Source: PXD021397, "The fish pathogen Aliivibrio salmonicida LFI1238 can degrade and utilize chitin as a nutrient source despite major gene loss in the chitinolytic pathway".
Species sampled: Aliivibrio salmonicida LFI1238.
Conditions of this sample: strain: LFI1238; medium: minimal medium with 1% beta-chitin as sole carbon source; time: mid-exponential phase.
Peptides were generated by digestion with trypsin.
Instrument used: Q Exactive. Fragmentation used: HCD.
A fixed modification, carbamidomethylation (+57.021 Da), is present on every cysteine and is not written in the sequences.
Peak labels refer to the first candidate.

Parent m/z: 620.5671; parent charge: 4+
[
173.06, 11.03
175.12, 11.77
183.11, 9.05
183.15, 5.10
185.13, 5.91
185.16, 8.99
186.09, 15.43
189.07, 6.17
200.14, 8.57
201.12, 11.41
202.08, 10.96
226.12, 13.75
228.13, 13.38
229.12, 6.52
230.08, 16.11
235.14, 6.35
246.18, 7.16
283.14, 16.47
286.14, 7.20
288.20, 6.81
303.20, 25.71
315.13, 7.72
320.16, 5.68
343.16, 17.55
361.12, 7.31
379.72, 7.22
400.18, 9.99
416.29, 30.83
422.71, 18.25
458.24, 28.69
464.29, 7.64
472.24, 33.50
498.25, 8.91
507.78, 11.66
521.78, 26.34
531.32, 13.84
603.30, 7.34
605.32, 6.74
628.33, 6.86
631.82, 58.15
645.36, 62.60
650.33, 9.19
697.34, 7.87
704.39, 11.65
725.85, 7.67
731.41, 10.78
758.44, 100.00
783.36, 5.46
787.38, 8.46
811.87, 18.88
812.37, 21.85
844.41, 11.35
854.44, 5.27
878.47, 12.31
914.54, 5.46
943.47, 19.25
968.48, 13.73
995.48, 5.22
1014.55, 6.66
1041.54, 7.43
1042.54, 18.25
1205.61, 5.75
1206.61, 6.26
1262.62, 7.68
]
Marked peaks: 246.18 y2 +VK, 303.20 y3 +G, 416.29 y4 +L, 531.32 y5 +D, 645.36 y6 +N, 758.44 y7 +L, 379.72 y7++, 914.54 y9 +GV, 186.09 b2 +GQ, 315.13 b3 +E, 650.33 b6 +VHV, 787.38 b7 +H, 844.41 b8 +G, 422.71 b8++, 943.47 b9 +V, 472.24 b9++, 1042.54 b10 +V, 521.78 b10++, 1205.61 b11 +Y, 603.30 b11++, 1262.62 b12 +G, 631.82 b12++, 697.34 b13++ +M, 725.85 b14++ +G, 783.36 b15++ +D, 811.87 b16++ +G, 628.33 y6-NH3, 1014.55 a10, 173.06 internal-GD, 189.07 internal-GM, 200.14 internal-LN-CO, 201.12 internal-EV-CO, 202.08 internal-ND-CO, 228.13 internal-LN, 229.12 internal-EV, 230.08 internal-ND, 286.14 internal-DLG, 320.16 internal-VYG, 343.16 internal-LND, 361.12 internal-GMGD, 400.18 internal-NDLG, 812.37 b16++ 13C, 1206.61 b11 13C
Hits:
* GQEVHVHGVVYGMGDGVLNDLGVK, 0.99
PTMs: none | Precursor error: +2.7 ppm | From protein: Carbonic anhydrase (can, B6ELE8) | Position in protein: 171-194